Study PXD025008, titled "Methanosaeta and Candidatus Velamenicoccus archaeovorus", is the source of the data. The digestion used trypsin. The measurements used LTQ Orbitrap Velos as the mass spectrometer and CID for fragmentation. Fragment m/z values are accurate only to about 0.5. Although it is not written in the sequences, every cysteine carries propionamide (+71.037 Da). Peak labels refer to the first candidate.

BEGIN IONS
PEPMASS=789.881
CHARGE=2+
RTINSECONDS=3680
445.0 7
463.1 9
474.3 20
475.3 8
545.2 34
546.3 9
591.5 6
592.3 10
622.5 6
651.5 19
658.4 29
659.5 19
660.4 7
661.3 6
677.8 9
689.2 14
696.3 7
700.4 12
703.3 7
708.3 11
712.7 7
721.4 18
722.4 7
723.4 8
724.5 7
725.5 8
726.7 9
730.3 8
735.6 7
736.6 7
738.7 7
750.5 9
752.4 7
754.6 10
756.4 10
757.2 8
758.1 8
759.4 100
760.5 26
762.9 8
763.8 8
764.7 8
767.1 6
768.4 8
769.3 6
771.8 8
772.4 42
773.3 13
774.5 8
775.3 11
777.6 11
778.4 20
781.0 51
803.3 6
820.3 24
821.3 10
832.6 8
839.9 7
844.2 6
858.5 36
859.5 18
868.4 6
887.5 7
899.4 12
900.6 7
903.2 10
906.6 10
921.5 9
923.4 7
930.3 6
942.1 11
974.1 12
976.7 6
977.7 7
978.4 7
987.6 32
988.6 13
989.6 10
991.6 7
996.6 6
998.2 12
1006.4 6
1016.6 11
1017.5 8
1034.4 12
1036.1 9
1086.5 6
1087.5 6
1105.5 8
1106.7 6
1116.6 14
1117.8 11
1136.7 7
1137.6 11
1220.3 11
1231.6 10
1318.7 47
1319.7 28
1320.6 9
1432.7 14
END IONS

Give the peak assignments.
463.1 b_4
474.3 y_4
475.3 y_4 13C
545.2 y_5
546.3 y_5 13C
592.3 b_5
658.4 y_6
703.3 b_6-H2O
759.4 y_7
760.5 y_7 13C
781.0 precursor-H2O 2+
820.3 b_7
821.3 b_7 13C
858.5 y_8
859.5 y_8 13C
903.2 b_8-H2O
987.6 y_9
988.6 y_9 13C
1006.4 a_9
1034.4 b_9
1087.5 b_10-H2O
1105.5 b_10
1116.6 y_10
1117.8 y_10 13C
1220.3 b_11
1231.6 y_11
1318.7 y_12
1319.7 y_12 13C
1432.7 b_13

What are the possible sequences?
MESDEEVTLADLVK
Confidence in the match: 99%
Also possible: -